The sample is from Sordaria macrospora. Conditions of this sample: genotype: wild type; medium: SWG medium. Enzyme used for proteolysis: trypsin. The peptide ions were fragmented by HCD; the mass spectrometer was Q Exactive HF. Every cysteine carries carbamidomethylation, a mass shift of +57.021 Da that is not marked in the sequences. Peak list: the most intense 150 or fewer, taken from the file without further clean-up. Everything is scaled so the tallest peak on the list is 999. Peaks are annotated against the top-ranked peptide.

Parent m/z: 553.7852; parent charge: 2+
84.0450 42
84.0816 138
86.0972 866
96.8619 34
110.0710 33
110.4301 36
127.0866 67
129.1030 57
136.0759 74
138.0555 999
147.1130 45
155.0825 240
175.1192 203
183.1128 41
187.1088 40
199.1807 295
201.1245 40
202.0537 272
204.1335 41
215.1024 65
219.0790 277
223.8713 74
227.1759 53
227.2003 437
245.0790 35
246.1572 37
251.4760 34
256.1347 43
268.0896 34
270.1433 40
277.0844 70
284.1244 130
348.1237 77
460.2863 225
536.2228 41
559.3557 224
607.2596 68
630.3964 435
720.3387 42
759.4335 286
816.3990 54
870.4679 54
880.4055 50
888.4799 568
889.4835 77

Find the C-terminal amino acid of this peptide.
Arginine, symbol R.

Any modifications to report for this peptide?
Yes, it carries oxidation on M2.

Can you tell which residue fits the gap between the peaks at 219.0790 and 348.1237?
It works out to 129.0447, which fits glutamate (E) (residue mass 129.0426).

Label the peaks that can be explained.
175.1192 -> y(1) | 246.1572 -> y(2) | 460.2863 -> y(4) | 559.3557 -> y(5) | 630.3964 -> y(6) | 759.4335 -> y(7) | 888.4799 -> y(8) | 219.0790 -> b(2) | 348.1237 -> b(3) | 870.4679 -> y(8)-H2O | 155.0825 -> b(2)-CH4SO | 284.1244 -> b(3)-CH4SO | 183.1128 -> internal VT-H2O | 201.1245 -> internal VT | 277.0844 -> internal M[Oxidation]E | 84.0450 -> E-H2O immonium | 86.0972 -> L/I immonium | 889.4835 -> y(8) 13C

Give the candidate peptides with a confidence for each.
AM[Oxidation]EEAVTLAR
Reliability: probable
Could also be: -

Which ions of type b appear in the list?
b2 and b3.

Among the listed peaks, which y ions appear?
y1, y2, y4, y5, y6, y7 and y8.